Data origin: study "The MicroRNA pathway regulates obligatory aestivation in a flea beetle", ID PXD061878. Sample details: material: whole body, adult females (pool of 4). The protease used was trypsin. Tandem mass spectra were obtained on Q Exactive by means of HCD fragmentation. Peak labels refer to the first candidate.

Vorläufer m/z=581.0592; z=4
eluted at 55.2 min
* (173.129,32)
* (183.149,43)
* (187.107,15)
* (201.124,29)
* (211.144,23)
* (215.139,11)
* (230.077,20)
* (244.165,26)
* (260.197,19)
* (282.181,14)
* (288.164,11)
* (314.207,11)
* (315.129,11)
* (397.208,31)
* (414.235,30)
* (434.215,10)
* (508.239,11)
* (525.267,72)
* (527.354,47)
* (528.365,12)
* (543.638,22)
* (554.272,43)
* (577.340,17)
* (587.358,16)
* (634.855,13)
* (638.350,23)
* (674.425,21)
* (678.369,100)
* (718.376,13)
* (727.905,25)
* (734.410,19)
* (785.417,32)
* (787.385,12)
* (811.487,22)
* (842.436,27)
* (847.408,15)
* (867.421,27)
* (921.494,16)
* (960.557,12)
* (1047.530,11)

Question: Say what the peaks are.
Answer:
183.149: a2
187.107: int(VS)
211.144: b2
230.077: int(ND)
260.197: y2
282.181: b3
315.129: int(ADQ)
397.208: b4
508.239: b5-NH3
525.267: b5
527.354: y5
577.340: y10^2
634.855: y11^2
638.350: b6
674.425: y6
678.369: y12^2
727.905: y13^2
785.417: y14^2
811.487: y7
842.436: y15^2
867.421: b8
1047.530: y19-NH3^2

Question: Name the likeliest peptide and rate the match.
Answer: PIADQLNDVSDVDKHFPGLLK
Chance of being right: 99%
Other possibilities: none found

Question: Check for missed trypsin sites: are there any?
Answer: Missed sites: 1, after K14.

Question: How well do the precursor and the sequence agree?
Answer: theoretical_mz=581.0589; error=+0.6 ppm.